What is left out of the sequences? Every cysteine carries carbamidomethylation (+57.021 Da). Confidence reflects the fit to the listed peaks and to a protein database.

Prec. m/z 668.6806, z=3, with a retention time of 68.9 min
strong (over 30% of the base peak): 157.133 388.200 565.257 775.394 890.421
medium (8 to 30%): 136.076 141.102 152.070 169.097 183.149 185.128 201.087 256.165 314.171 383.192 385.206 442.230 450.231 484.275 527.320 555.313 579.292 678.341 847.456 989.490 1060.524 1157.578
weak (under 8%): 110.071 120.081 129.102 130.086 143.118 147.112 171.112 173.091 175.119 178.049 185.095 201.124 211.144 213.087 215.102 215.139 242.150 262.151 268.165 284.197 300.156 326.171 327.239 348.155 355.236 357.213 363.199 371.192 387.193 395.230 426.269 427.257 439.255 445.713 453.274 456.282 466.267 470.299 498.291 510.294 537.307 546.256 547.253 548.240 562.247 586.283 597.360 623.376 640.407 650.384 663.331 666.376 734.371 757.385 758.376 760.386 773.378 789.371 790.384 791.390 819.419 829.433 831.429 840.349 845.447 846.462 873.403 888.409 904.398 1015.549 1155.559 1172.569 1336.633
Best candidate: unidentified
Precursor neutral mass: 2003.020 Da

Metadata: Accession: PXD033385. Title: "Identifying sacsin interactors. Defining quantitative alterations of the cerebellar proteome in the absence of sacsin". Organisms in this study: Homo sapiens and Mus musculus. Conditions of this sample: strain: C57BL/6; material: cerebellum; genotype: wild type; extract: whole tissue lysate (8 M urea); method: Orbitrap Exploris 480. Cleavage enzyme: trypsin. Ion dissociation was performed by HCD.